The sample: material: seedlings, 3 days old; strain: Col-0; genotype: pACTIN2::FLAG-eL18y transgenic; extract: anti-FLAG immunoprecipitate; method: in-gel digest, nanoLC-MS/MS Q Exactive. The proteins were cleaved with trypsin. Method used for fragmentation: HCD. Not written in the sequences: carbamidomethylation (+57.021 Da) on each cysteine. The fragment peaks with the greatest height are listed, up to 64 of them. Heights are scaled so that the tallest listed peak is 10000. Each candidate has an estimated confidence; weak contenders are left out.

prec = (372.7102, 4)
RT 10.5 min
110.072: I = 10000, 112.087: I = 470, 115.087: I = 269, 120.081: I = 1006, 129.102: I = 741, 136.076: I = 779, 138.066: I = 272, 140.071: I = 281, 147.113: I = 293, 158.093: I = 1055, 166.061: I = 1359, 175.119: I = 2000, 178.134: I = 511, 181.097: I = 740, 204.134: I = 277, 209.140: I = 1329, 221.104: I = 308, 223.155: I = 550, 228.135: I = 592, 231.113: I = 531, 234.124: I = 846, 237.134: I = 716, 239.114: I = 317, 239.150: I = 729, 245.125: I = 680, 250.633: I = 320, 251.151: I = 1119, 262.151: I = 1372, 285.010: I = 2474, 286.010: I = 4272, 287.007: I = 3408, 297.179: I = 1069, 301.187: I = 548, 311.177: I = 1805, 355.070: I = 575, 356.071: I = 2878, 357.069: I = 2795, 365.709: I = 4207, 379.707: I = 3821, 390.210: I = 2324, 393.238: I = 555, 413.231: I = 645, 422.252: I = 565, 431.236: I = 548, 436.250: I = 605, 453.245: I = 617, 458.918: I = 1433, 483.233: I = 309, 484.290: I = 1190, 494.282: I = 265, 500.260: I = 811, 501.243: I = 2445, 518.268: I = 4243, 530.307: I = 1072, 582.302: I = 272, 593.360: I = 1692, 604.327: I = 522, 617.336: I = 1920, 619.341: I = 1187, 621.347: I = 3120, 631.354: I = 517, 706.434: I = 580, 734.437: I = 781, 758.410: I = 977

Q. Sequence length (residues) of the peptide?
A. It has 12 residues.

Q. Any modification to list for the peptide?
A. None to report.

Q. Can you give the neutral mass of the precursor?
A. It comes to 1486.812 Da, via (m/z − 1.00728) × 4.

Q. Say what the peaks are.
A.
| m/z | ion |
|---|---|
| 175.119 | y1 +R |
| 262.151 | y2 +S |
| 390.210 | y3 +Q |
| 518.268 | y4 +Q |
| 617.336 | y5 +V |
| 619.341 | y10^2 |
| 413.231 | y10^3 |
| 458.918 | y11^3 +H |
| 251.151 | b2 +IH |
| 734.437 | b6 |
| 436.250 | b7^2 +H |
| 158.093 | y1-17 |
| 245.125 | y2-17 |
| 500.260 | y4-18 |
| 501.243 | y4-17 |
| 250.633 | y4-18^2 |
| 223.155 | a2 |
| 706.434 | a6 |
| 393.238 | int. HVR |
| 484.290 | int. VRVE |
| 110.072 | imm. H |
| 112.087 | imm. R-17 |

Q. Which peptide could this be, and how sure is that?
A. IHVRVEHVQQSR
Confidence: 0.99

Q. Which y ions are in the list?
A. y1, y2, y3, y4, y5, y10 and y11.